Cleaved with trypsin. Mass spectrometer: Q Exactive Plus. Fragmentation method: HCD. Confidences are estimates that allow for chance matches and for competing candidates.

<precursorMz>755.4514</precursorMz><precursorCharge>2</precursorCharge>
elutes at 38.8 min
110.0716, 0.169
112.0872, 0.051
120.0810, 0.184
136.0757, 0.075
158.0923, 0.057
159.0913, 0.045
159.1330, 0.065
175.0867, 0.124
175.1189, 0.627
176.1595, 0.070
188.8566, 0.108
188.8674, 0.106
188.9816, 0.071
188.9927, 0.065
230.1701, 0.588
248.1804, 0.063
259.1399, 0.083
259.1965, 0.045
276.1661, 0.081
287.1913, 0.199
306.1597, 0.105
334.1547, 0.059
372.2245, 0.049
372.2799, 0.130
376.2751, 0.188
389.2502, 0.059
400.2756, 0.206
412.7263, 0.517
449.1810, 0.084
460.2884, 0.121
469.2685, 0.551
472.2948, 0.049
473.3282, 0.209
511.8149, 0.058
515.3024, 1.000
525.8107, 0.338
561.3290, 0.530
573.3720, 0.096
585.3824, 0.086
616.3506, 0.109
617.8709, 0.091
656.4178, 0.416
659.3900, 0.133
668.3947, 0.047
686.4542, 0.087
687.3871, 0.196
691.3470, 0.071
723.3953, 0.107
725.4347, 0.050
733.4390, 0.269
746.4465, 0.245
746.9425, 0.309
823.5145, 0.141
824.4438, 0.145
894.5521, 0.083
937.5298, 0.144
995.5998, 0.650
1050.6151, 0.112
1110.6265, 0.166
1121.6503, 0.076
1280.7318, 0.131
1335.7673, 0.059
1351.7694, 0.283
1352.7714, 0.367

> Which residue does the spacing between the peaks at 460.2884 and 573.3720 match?
Difference 113.0836, in line with leucine or isoleucine (L/I) (residue mass 113.0841).

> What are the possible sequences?
[TMT6plex]-GIDTAHLIALTR (secure)

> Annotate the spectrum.
110.0716 imm. H | 112.0872 imm. R-NH3 | 158.0923 y1-NH3 | 175.1189 y1 | 230.1701 whole tag | 259.1399 y2-NH3 | 259.1965 a1 | 276.1661 y2 | 287.1913 b1 | 372.2245 y3-NH3 | 372.2799 a2 | 389.2502 y3 | 400.2756 b2 | 412.7263 b6²⁺ | 460.2884 y4 | 469.2685 b7²⁺ | 515.3024 b3 | 525.8107 b8²⁺ | 561.3290 b9²⁺ | 573.3720 y5 | 616.3506 b4 | 617.8709 b10²⁺ | 659.3900 b11-H2O²⁺ | 668.3947 b11²⁺ | 686.4542 y6 | 687.3871 b5 | 746.4465 prec-H2O²⁺ | 746.9425 prec-NH3²⁺ | 823.5145 y7 | 824.4438 b6 | 894.5521 y8 | 937.5298 b7 | 995.5998 y9 | 1050.6151 b8 | 1110.6265 y10 | 1121.6503 b9

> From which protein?
(Fe-S)-binding protein (DQK91_09065, A0A6P1ZGE9), residues 131 to 142.

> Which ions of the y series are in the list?
y1, y2, y3, y4, y5, y6, y7, y8, y9 and y10.

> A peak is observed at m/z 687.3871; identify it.
Ion b5 is the peak at m/z 687.3871: the first 5 residues (GIDTA), charge 1+.

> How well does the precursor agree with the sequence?
The theoretical value, m/z 755.4512, yields a relative error of +0.3 ppm.